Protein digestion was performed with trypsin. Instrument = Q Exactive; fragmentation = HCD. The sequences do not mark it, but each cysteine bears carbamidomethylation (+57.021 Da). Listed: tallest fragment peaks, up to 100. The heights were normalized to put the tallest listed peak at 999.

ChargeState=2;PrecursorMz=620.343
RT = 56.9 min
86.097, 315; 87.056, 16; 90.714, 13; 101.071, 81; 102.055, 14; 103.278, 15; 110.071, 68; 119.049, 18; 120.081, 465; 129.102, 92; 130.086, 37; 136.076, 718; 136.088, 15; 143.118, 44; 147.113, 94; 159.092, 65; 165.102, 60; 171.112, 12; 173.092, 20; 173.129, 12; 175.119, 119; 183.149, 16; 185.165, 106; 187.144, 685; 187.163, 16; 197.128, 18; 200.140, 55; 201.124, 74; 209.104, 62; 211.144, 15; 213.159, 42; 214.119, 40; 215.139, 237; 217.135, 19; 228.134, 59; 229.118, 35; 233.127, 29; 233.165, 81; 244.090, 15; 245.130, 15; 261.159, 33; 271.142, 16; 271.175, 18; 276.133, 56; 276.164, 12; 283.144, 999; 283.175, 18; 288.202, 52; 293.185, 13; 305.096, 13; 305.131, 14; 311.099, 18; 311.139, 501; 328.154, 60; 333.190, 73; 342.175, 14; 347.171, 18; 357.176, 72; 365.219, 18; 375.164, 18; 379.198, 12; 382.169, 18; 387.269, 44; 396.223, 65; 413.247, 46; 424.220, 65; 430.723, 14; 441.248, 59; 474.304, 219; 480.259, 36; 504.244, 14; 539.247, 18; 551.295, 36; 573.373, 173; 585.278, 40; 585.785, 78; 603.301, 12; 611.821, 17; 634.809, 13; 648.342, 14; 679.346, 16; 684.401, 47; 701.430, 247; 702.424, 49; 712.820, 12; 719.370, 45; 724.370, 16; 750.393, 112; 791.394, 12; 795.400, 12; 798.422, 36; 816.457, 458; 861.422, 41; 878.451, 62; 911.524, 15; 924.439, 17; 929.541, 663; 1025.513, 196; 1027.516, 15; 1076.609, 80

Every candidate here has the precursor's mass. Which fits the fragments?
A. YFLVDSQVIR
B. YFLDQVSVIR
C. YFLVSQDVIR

Which one? B, YFLDQVSVIR. Tally of matched b and y ions: 8 for A, 12 for B and 8 for C.

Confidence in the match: very high
Peak identities: [(283.144, "a2"), (136.076, "imm. Y"), (929.541, "y8"), (311.139, "b2"), (120.081, "imm. F"), (816.457, "y7"), (86.097, "imm. L/I"), (701.430, "y6"), (474.304, "y4"), (573.373, "y5"), (175.119, "y1"), (185.165, "internal VI-CO"), (233.165, "internal FL-CO"), (101.071, "imm. Q"), (1076.609, "y9"), (201.124, "internal LD-CO"), (357.176, "internal LDQ"), (396.223, "a3"), (424.220, "b3"), (228.134, "internal QV"), (200.140, "internal QV-CO"), (288.202, "y2"), (684.401, "y6-NH3"), (387.269, "y3"), (213.159, "internal VI"), (229.118, "internal LD"), (261.159, "internal FL"), (271.175, "y2-NH3"), (539.247, "b4"), (611.821, "precursor-NH3^2"), (911.524, "y8-H2O"), (244.090, "internal DQ"), (504.244, "internal FLDQ")]